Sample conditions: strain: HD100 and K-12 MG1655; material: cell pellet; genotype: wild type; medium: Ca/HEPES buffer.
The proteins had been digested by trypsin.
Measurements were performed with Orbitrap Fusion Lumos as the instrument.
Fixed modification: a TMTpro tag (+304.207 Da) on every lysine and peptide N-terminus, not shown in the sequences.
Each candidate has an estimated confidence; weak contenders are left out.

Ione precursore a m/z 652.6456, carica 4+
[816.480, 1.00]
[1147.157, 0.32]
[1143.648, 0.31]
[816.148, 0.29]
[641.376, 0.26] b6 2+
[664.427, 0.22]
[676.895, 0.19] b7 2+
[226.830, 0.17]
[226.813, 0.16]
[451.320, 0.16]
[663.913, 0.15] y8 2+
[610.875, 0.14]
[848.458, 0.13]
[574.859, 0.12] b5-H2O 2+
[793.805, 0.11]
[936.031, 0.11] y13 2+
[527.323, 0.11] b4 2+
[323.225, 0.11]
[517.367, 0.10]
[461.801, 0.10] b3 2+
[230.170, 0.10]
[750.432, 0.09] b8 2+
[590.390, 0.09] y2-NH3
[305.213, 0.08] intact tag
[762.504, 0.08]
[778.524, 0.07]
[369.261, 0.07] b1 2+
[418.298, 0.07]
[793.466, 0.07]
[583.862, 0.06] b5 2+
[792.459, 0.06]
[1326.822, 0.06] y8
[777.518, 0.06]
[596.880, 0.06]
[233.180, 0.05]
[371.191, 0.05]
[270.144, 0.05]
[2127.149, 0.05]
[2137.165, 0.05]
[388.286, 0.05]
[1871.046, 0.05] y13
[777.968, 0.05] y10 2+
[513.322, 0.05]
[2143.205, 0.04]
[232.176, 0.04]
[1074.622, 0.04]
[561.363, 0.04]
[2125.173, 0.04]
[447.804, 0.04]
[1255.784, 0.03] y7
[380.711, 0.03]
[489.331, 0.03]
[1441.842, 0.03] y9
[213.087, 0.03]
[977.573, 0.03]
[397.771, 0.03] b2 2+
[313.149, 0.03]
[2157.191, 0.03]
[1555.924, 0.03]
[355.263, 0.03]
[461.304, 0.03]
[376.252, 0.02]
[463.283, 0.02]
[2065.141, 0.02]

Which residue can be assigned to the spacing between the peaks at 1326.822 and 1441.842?
Difference 115.020, in line with aspartate (D) (residue mass 115.027).

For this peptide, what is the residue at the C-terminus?
Arginine [R].

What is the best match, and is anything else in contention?
KGQMLDAFQLFLKR
Chance of being right: 0.99